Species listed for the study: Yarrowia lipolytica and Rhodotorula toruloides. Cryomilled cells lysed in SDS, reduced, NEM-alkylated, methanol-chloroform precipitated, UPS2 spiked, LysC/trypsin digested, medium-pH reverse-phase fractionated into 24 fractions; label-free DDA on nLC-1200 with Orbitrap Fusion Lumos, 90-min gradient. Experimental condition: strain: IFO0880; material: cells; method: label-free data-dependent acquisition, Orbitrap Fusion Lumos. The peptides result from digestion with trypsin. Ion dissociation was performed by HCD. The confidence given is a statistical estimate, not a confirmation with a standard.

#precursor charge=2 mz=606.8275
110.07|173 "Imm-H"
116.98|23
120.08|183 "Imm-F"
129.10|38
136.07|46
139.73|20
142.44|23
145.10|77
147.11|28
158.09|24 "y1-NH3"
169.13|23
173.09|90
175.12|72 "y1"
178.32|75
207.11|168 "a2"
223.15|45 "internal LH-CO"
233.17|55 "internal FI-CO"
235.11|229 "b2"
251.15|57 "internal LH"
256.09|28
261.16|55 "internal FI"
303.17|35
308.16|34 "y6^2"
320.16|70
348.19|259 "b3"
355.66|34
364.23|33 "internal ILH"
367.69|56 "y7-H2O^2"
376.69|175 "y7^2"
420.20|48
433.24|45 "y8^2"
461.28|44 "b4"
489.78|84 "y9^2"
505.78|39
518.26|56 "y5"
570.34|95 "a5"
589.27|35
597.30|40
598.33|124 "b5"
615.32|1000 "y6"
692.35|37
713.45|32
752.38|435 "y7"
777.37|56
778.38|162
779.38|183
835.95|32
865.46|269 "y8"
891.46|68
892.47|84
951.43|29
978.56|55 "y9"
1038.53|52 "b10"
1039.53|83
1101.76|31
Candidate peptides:
1. SFILHPSNAAR (prob. 0.99)
Mods: none
Calculated monoisotopic mass: 1211.6411 Da
Bond coverage: 6 of 10
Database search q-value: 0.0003